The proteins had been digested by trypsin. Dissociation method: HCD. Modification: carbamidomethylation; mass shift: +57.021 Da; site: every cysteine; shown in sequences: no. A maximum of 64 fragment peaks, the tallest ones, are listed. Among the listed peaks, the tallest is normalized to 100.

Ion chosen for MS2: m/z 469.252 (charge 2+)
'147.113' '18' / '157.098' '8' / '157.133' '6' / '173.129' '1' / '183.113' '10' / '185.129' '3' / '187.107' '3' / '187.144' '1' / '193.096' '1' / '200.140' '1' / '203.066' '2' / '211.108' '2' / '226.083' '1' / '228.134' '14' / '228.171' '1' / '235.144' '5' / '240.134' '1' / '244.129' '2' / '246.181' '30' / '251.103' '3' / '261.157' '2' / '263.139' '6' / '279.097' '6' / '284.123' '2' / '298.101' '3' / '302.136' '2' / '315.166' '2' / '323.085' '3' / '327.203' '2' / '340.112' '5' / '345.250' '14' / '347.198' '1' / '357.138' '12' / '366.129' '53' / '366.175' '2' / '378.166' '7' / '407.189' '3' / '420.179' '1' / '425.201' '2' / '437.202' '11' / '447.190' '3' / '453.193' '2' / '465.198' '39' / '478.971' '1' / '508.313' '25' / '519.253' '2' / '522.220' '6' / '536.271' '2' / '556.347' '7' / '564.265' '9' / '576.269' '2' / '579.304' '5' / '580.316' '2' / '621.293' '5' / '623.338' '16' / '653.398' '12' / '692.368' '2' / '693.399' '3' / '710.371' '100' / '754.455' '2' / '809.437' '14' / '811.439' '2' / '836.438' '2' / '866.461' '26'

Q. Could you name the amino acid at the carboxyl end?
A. Lysine, i.e. K.

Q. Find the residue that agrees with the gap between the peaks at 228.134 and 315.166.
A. Between the peaks lies a gap of 87.032, matching serine (S), for which the residue mass is 87.032.

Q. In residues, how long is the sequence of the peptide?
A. It has 9 residues.

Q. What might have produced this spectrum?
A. AGVSDYVVK
P(correct): 99%

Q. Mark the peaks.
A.
mz,ion
710.37,y6
366.13,SDY internal
465.20,VSDY internal
246.18,y2
866.46,y8
508.31,y4
147.11,y1
623.34,y5
228.13,b3
809.44,y7
345.25,y3
157.10,GV internal
378.17,DYV internal
263.14,YV internal
279.10,DY internal
235.14,YV-CO internal
187.11,VS internal
251.10,DY-CO internal
203.07,SD internal
302.14,VSD internal
315.17,b4
244.13,GVS internal
284.12,VSD-H2O internal
200.14,a3
228.17,y2-H2O

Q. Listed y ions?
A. y1, y2, y3, y4, y5, y6, y7 and y8.